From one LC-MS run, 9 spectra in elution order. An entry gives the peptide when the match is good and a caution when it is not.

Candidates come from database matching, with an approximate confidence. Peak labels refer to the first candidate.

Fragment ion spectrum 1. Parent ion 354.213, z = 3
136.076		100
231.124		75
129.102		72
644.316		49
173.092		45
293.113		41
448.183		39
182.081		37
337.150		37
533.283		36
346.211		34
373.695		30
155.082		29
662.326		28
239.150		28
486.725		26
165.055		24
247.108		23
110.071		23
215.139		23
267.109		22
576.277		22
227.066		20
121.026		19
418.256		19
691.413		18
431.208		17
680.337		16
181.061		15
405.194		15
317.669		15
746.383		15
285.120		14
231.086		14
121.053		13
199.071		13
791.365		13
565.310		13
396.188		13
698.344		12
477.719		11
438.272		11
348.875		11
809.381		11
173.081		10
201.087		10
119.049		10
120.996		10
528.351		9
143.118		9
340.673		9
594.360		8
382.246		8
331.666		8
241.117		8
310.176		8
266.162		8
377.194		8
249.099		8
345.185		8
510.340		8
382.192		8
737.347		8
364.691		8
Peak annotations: no ion series assigned
Proposed peptide: none found

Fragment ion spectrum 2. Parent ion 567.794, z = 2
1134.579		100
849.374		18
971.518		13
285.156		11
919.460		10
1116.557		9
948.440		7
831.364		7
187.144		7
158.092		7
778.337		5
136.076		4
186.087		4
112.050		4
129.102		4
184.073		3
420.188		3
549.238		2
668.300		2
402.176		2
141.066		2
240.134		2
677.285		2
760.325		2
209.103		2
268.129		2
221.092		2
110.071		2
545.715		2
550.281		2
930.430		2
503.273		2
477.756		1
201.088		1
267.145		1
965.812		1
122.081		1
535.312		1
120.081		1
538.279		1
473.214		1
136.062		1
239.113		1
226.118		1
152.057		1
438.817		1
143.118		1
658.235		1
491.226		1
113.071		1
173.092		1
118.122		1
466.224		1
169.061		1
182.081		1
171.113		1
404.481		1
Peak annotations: no ion series assigned
Proposed peptide: none found

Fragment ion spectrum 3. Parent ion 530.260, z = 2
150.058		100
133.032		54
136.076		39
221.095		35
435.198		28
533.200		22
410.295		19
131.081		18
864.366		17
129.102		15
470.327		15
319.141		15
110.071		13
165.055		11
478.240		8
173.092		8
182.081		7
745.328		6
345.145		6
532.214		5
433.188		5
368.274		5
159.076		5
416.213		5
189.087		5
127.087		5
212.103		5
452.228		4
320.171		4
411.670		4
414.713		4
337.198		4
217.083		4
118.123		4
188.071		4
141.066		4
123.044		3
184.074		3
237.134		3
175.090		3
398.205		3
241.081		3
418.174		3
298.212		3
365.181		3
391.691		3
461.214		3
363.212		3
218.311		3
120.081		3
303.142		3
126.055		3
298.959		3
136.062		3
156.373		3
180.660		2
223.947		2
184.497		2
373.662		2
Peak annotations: no ion series assigned
Proposed peptide: unidentified

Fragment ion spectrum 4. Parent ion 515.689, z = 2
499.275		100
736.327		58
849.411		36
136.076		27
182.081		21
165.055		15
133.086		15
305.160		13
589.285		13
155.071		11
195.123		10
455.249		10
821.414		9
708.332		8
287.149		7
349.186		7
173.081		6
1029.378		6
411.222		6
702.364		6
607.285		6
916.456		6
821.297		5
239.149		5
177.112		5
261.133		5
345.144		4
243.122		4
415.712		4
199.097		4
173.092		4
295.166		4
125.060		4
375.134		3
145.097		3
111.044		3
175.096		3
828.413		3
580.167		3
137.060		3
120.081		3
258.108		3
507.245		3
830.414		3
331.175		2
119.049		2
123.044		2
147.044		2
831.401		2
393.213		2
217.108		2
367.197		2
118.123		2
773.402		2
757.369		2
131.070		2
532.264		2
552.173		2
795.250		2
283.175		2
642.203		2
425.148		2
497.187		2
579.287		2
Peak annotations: no ion series assigned
Proposed peptide: no reliable match

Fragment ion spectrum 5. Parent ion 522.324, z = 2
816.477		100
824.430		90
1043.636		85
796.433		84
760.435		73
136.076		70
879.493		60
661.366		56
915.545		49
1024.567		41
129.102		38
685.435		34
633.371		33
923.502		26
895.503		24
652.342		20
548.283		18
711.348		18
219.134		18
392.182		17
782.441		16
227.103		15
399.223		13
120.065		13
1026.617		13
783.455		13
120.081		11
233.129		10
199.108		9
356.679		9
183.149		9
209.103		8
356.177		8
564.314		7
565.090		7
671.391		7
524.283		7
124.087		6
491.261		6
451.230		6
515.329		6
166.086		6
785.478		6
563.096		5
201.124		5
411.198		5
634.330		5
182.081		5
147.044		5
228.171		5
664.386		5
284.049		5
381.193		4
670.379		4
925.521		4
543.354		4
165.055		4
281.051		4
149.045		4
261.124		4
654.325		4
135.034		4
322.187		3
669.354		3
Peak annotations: 816.48 is y7 | 1043.64 is prec | 915.55 is y8 | 685.44 is y6 | 515.33 is y4 | 228.17 is b2
Proposed peptide: KVMGILINR, likely, 80%

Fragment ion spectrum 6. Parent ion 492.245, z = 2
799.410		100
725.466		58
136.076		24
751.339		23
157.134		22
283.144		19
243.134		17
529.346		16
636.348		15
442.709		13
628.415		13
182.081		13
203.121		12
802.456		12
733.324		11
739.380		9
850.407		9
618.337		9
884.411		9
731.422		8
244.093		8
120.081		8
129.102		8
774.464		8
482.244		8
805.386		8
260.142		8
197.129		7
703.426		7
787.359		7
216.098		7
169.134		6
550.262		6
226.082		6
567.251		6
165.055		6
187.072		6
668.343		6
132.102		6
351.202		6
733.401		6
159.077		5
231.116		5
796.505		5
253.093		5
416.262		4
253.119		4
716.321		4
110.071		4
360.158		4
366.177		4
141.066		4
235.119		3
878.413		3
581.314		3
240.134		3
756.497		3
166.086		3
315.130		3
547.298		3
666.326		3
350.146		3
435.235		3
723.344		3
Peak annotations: 884.41 is y8 | 197.13 is b2 | 787.36 is y7 | 169.13 is a2 | 132.10 is y1 | 716.32 is y6 | 666.33 is b6
Proposed peptide: VPAPDWDAL, very likely, 85%
Modified residues: none; Share of listed intensity explained: 6%; Stretches of unproven order: P4-W6, D7-A8
Another precursor seems to contribute: NEASVMKGF (2+, m/z 491.74): 166.09 is y1 | 244.09 is b2 | 315.13 is b3 | 351.20 is y3 | 482.24 is y4 | 581.31 is y5 | 668.34 is y6 | 739.38 is y7

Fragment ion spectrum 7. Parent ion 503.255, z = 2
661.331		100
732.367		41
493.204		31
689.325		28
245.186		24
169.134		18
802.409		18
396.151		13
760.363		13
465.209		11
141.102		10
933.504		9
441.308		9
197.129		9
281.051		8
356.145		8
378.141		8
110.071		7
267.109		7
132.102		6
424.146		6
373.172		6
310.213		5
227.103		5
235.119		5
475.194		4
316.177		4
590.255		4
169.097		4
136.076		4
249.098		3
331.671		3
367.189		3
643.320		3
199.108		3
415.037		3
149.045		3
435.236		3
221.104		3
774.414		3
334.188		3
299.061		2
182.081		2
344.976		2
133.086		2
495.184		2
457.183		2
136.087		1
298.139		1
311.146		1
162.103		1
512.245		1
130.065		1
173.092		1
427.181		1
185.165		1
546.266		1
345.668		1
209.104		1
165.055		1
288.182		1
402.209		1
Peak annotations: 493.20 is b4 | 245.19 is y2 | 465.21 is a4 | 356.15 is b3 | 110.07 is imm(H) | 132.10 is y1 | 227.10 is b2 | 475.19 is b4-H2O | 590.26 is b5 | 199.11 is a2
Proposed peptide: EPEHPNGII, likely, 80%
Another precursor seems to contribute: APEEHPVLL (2+, m/z 502.78): 169.10 is b2 | 298.14 is b3 | 427.18 is b4 | 441.31 is y4 | 760.36 is b7 | 933.50 is y8

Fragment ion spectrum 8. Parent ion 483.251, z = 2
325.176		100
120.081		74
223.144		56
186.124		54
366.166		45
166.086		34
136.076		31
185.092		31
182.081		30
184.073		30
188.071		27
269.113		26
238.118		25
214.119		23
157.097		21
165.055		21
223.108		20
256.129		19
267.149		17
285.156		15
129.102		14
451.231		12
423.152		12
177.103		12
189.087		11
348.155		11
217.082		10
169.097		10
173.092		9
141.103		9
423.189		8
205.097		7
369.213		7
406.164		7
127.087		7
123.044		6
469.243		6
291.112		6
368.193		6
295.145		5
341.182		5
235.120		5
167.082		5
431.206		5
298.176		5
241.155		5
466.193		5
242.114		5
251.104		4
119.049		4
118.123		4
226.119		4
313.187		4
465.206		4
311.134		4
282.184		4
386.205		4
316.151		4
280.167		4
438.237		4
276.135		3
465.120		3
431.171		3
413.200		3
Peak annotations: 186.12 is a2 | 366.17 is y3 | 136.08 is imm(Y) | 182.08 is y1 | 269.11 is y2 | 214.12 is b2 | 285.16 is b3 | 348.16 is y3-H2O | 469.24 is b5-H2O | 368.19 is b4-H2O | 298.18 is int. LPS | 251.10 is y2-H2O | 386.21 is b4 | 280.17 is int. LPS-H2O
Proposed peptide: NVATTLPSY, very likely, 95%
Modified residues: none; Share of listed intensity explained: 27%; Stretches of unproven order: N1-V2, T5-L6

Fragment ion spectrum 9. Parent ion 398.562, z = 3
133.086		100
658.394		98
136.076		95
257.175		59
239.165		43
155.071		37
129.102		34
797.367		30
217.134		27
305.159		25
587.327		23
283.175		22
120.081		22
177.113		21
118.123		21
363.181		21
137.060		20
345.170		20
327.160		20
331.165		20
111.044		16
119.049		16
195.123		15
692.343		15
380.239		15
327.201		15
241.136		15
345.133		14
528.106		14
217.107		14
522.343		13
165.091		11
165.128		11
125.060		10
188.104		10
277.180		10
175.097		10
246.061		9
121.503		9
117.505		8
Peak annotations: no ion series assigned
Proposed peptide: unidentified

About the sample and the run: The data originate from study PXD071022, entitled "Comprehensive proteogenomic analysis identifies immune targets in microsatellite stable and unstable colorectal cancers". Organism(s): Homo sapiens. Sample conditions: material: primary tumor tissue (sigmoid colon); clinical group: colon adenocarcinoma; extract: HLA class I peptides (W6/32 immunoprecipitation). Digestion: none; peptides measured without protease treatment. Which instrument? Orbitrap Ascend.